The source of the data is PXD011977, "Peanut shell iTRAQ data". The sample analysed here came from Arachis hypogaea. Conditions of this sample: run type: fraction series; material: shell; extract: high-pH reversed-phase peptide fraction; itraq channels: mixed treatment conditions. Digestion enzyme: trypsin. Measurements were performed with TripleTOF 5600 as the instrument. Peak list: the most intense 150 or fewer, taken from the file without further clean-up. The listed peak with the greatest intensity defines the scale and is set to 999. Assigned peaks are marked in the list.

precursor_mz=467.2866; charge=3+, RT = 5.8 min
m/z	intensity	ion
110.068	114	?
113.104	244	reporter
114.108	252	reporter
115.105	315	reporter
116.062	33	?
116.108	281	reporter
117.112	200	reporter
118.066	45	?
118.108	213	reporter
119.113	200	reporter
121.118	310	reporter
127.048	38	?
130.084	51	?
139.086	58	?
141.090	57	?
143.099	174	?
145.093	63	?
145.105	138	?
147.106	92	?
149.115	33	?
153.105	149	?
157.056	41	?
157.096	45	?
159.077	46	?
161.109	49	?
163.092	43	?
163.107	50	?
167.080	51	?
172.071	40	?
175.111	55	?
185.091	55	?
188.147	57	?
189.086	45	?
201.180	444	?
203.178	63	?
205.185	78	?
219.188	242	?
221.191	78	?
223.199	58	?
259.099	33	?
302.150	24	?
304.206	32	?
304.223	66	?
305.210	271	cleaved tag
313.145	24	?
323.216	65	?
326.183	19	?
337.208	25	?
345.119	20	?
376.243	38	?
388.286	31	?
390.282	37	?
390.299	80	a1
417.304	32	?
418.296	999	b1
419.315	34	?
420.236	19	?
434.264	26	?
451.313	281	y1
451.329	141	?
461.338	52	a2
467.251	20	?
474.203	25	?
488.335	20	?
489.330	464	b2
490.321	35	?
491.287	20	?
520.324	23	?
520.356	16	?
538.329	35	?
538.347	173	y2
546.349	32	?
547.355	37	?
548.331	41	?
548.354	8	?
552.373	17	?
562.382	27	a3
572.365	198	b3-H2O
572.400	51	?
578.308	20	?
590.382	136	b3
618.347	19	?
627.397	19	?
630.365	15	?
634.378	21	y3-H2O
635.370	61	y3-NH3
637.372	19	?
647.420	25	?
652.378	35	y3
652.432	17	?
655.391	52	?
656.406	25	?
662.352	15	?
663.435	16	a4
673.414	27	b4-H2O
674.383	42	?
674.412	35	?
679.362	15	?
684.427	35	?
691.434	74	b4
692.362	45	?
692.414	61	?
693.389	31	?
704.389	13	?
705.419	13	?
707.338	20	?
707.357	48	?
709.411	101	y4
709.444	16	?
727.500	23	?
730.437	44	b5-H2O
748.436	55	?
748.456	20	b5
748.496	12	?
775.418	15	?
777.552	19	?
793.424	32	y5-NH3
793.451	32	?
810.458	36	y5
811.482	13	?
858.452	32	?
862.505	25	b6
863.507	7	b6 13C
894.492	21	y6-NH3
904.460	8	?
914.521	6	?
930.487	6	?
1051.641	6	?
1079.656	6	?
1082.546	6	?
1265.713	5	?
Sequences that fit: {"[iTRAQ8plex]-LATTGNSK[iTRAQ8plex]": "99%"}
Modified residues: an iTRAQ 8-plex tag on the N-terminus and an iTRAQ 8-plex tag on K8 | Elemental formula: C46[13C]14H106N16[15N]2O19 | Calculated mass: 1398.8292 Da | Mass error: +6.3 ppm | Cleavages seen: 7 of 7 | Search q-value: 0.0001 | From protein: Uncharacterized protein (Ahy_B05g074262, A0A444YYD4) | Position in protein: 52-59 | Taxon: Arachis hypogaea | Observed mass: 1398.838 Da | Order taken from the database: none